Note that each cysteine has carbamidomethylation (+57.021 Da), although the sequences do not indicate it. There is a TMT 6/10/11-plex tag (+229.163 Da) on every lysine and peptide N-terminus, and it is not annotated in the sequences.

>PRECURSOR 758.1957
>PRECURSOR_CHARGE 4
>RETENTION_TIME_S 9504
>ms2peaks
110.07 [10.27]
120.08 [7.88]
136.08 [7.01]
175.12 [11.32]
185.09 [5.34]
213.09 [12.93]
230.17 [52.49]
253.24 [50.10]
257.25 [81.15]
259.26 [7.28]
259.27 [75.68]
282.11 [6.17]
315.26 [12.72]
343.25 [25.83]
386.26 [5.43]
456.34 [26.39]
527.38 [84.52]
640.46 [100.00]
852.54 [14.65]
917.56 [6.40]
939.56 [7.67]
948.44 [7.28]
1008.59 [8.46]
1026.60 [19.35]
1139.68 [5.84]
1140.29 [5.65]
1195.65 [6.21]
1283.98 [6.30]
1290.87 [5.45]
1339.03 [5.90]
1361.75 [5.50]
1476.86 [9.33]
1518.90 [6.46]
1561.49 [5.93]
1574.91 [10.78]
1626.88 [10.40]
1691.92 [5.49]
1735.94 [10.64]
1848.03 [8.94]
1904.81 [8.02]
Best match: ILALPDSSICVLDKENASLKR, almost certain, 99%
Molecular formula: C125[13C]12H236N31[15N]3O39S | Monoisotopic mass: 3028.7563 Da | Mass error: -0.9 ppm | Share of listed intensity explained: 55% | Bond coverage: 12 of 20 | Protein match: RING-type domain-containing protein (MGAL_10B009429, A0A8B6DVR2) | Location: 385-405 | Organism: Mytilus galloprovincialis | Order taken from the database: P5-D6, C10-L12, K14-E15, N16-K20
Explained peaks: [(175.12, "y1"), (185.09, "internal PD-CO"), (213.09, "internal PD"), (230.17, "cleaved tag"), (315.26, "a1"), (343.25, "b1"), (456.34, "b2"), (527.38, "b3"), (640.46, "b4"), (852.54, "b6"), (917.56, "y6"), (939.56, "b7"), (1008.59, "b8-H2O"), (1026.60, "b8"), (1139.68, "b9"), (1195.65, "y17²⁺"), (1518.90, "y9"), (1626.88, "b13")]

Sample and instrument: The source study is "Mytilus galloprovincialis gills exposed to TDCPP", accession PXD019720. Organism(s): Mytilus galloprovincialis. Sample conditions: run type: fraction series; material: gills; mixed conditions: control, solvent control (acetone) and TDCPP 10 µg/L at 7 and 28 days; extract: high pH reversed-phase peptide fraction; fraction: fraction 7. The digestion used trypsin. Analysis was carried out on LTQ Orbitrap Elite.